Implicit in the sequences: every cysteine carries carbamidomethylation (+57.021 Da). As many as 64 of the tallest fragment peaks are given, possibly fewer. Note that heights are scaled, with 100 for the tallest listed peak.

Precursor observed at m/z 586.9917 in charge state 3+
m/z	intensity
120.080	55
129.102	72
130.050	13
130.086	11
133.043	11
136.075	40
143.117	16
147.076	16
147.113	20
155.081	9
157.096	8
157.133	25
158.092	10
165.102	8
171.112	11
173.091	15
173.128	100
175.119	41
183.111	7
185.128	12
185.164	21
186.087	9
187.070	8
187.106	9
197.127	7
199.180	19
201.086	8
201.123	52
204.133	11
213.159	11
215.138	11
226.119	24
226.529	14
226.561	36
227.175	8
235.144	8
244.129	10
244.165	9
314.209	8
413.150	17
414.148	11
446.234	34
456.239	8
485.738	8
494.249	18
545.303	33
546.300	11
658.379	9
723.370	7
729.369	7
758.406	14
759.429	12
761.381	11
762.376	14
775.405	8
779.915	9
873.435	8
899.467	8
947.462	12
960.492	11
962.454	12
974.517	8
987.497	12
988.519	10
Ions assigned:
129.102	y1-H2O
130.086	y1-NH3
147.113	y1
173.128	a2
183.111	b2-H2O
187.106	y2-NH3
201.123	b2
204.133	y2
314.209	b3
446.234	y5
545.303	y6
658.379	y7
723.370	y14 2+
759.429	y8
779.915	y15 2+
899.467	b8
974.517	y10
What it could be:
* TVIIDKDNTTIVGGQGK | secure
Formula: C75H131N21O27; Theoretical neutral mass: 1757.9523 Da; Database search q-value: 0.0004

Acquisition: Proteins recovered from the wall material of a royal tomb were analysed by metaproteomics, without prior assumptions, to identify proteins and their taxonomic origins and so reconstruct the materials used in consecration rituals. One wall sample was prepared with short or long SDS-PAGE migration, with or without cysteine-modifying reagents. The sample: material: tomb wall material. Peptides were produced with trypsin as the protease. The mass spectrometer was Orbitrap Exploris 480.